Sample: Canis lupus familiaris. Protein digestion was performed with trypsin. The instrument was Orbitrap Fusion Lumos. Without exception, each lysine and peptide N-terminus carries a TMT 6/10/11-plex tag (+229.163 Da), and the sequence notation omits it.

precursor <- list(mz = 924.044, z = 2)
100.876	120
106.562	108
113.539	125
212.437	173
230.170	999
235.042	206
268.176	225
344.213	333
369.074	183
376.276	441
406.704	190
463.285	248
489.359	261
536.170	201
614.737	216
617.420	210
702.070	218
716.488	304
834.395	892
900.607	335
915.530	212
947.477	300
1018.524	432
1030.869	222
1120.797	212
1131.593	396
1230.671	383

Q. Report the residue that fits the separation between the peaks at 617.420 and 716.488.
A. The match is valine (V): gap 99.068, residue mass 99.068.

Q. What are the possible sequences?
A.
1. NFNNDIALVQLK, probability 99%

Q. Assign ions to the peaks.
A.
  230.170 intact tag
  344.213 b1
  376.276 y1
  463.285 a2
  489.359 y2
  617.420 y3
  716.488 y4
  834.395 b5
  900.607 y6
  915.530 parent-NH3 2+
  947.477 b6
  1018.524 b7
  1131.593 b8
  1230.671 b9

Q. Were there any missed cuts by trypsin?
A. No, none.

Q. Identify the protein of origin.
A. Complement C1s subcomponent (C1S, A0A8I3PUL5), residues 532 to 543; number of other genes with the same peptide: 1.